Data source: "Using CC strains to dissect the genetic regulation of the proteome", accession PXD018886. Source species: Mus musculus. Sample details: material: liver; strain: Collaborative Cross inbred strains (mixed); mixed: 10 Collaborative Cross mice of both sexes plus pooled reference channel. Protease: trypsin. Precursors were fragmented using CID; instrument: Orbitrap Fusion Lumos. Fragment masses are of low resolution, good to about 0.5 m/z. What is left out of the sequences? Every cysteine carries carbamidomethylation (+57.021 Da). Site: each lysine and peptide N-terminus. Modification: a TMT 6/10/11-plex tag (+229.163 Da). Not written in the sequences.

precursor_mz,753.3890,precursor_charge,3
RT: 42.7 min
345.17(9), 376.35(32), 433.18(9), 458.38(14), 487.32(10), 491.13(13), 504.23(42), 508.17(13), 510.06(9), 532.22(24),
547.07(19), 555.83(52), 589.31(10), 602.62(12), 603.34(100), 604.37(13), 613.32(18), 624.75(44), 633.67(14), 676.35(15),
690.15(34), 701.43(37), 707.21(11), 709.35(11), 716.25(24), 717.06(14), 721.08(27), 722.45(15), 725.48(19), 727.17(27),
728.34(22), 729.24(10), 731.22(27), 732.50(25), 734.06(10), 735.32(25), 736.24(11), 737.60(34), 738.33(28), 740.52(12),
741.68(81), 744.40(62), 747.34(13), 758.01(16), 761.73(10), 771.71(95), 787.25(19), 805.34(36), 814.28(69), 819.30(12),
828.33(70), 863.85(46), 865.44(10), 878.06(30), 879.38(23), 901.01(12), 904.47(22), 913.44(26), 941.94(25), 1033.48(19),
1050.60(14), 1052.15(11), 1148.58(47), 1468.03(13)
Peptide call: QGQTYGETTAIYIAVEER
Confidence: very likely, 90%
Modified residues: only the fixed ones | Chemical formula: C96[13C]4H157N24[15N]O34 | Monoisotopic mass: 2257.1429 Da | Intensity explained: 32% | Backbone bonds with an ion: 5 of 17 | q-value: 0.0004 | From protein: Polymeric immunoglobulin receptor (Pigr, O70570) | Organism: Mus musculus
Assigned peaks: {"y5": 603.34, "b12++": 771.71, "b13++": 828.33, "b14++": 863.85, "b11++": 690.15, "b15++ or y16-H2O++": 913.44, "y6": 716.25, "y4": 532.22, "y7": 879.38, "b15-H2O++": 904.47, "b17-H2O++": 1033.48, "y11++ or b10++": 633.67, "y6 iso1": 717.06, "y5 iso1": 604.37, "b9-H2O++": 589.31, "y3": 433.18}